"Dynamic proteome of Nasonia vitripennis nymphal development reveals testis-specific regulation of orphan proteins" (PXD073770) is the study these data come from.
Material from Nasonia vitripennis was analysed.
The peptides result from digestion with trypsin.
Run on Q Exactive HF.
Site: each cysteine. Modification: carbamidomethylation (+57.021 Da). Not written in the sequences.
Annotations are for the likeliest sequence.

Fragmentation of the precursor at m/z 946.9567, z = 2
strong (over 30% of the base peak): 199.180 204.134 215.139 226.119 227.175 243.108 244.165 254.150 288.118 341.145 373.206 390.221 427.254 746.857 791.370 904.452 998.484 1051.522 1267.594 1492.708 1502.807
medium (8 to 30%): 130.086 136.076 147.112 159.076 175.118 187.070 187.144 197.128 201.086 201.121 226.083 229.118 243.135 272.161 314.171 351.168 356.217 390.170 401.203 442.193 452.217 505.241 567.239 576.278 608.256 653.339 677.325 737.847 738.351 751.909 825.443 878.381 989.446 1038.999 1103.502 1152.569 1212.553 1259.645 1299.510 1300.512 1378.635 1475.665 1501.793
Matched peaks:
- y1, 147.11
- y2, 204.13
- y4, 505.24
- y5, 576.28
- y6, 677.33
- y7, 791.37
- y8, 904.45
- y9, 1051.52
- y10, 1152.57
- y11, 1267.59
- y13, 1492.71
- y13(2+), 746.86
- b2, 215.14
- b3, 272.16
- b4, 401.20
- y1-17, 130.09
- y12-17, 1378.64
- y13-18(2+), 737.85
- y13-17(2+), 738.35
- b2-18, 197.13
- b3-18, 254.15
- a2, 187.14
- a3, 244.17
- a4, 373.21
- internal TG, 159.08
- internal GE, 187.07
- internal PQ, 226.12
- internal TGE, 288.12
- internal PQD, 341.15
- internal PQDT, 442.19
Best candidate: ITGEPQDTFLNTADWGK
Confidence: confident
Modifications: none
Elemental formula: C84H125N21O29
Theoretical neutral mass: 1891.8952 Da
Precursor error: +1.9 ppm
Share of listed intensity explained: 57%
Bonds covered: 13 of 16
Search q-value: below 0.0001
Observed mass: 1891.899 Da
Residues whose order the peaks leave open: I1-T2, P5-Q6, D14-W15